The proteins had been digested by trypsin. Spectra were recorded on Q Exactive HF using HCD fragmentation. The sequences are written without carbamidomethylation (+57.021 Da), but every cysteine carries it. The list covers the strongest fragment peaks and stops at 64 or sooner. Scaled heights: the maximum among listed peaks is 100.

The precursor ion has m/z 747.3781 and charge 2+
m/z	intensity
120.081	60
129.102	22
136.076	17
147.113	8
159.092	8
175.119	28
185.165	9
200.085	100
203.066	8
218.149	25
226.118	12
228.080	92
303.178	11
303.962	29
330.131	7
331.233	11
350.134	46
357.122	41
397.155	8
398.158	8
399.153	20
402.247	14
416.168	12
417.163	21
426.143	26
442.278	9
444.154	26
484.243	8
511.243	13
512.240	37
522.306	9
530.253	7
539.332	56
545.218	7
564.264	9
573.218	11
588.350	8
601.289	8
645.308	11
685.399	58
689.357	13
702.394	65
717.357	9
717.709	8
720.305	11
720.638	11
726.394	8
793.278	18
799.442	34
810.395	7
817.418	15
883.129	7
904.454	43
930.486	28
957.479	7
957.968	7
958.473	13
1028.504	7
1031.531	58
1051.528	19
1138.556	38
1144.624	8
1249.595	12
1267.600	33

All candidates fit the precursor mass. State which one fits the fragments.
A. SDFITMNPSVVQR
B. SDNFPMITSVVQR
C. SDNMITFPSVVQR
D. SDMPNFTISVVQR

A = SDFITMNPSVVQR. Matched fragment ions of the b and y series: 12 for A, 5 for B, 6 for C and 5 for D.

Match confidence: 0.99
Fragment ions: imm. F = 120.081 | y1 = 175.119 | b2 = 203.066 | y2 = 303.178 | b3 = 350.134 | y3 = 402.247 | b5 = 564.264 | y5 = 588.350 | y6 = 685.399 | y7 = 799.442 | y8 = 930.486 | y9 = 1031.531 | y10 = 1144.624